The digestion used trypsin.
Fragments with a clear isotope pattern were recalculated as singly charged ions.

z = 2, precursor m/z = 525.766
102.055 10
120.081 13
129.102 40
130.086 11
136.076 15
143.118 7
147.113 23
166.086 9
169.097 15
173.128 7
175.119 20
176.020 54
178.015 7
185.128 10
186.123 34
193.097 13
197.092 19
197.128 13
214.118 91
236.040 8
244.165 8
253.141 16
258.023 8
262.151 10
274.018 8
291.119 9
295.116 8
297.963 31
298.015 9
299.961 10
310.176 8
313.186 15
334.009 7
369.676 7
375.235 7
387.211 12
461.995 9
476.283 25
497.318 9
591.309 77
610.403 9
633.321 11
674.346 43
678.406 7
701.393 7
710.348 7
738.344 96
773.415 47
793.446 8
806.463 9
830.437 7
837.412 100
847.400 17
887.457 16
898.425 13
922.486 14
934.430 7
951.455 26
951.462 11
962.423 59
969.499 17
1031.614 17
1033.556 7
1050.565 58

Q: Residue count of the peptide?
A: Residues: 9.

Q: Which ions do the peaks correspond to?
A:
175.119 → y1
186.123 → a2
197.092 → b2-NH3
214.118 → b2
262.151 → y2
313.186 → b3
369.676 → y6++
375.235 → y3
476.283 → y4
591.309 → y5
674.346 → y6-CH4SO
738.344 → y6
773.415 → y7-CH4SO
837.412 → y7
887.457 → y8-CH4SO
934.430 → y8-NH3
951.455 → y8

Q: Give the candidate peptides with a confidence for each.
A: VNVM[+15.9949]DTLSR
Confidence: 99%

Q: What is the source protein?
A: 26S proteasome non-ATPase regulatory subunit 2 homolog (LOC104242380, A0A1U7Y8Z4, Nicotiana sylvestris), residues 694 to 702 (shared; other genes: 5).